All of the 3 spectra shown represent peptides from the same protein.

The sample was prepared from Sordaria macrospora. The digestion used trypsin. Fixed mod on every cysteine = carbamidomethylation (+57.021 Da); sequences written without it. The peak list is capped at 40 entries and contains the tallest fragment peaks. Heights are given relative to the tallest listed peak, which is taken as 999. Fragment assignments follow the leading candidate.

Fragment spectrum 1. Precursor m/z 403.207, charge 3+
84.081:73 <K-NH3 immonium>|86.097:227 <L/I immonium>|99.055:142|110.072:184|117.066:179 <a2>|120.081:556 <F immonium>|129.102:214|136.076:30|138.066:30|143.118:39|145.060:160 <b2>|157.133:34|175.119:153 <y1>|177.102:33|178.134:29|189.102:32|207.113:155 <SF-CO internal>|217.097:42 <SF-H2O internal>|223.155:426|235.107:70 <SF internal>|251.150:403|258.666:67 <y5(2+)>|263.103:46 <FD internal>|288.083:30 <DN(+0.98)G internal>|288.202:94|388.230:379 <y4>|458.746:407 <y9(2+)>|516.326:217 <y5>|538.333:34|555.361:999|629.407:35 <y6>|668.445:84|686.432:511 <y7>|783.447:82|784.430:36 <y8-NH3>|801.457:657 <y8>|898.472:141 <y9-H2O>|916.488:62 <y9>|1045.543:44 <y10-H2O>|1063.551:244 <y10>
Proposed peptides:
1) GSFDN(+0.98)GLKGGVR (confident, 99%)

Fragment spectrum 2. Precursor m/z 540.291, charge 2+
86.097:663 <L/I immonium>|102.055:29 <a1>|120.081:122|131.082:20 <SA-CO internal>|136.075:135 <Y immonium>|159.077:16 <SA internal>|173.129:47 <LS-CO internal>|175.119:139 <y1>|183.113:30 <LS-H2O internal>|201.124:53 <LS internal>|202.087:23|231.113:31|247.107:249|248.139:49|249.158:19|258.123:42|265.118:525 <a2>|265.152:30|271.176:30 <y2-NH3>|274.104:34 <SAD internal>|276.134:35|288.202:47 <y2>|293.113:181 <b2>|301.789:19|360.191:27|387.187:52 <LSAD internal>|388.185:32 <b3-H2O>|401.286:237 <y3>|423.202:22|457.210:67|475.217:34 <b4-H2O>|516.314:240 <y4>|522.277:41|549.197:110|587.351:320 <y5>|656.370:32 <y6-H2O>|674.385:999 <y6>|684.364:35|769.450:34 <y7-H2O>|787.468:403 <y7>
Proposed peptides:
1) EYLSADLLR (confident, 99%)

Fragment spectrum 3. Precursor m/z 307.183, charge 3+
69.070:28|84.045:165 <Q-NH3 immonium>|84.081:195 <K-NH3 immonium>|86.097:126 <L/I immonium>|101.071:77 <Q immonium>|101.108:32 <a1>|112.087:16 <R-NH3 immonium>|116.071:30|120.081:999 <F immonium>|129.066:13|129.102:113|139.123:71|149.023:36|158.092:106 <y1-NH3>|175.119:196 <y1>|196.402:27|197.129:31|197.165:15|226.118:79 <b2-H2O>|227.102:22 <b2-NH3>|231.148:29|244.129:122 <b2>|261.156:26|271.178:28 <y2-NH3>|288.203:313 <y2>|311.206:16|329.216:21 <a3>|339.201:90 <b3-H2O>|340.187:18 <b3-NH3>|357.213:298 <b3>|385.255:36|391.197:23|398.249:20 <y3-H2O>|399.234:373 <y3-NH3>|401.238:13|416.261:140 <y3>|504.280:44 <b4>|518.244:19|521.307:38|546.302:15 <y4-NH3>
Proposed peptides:
1) KDIFQLR (confident, 99%)

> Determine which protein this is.
Succinate--CoA ligase [ADP-forming] subunit beta, mitochondrial (SMACR_00014, A0A8S8ZFW9).

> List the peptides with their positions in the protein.
EYLSADLLR (41-49), GSFDNGLKGGVR (93-104), KDIFQLR (270-276).

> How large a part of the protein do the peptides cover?
The covered part amounts to 28 of 447 residues (6%).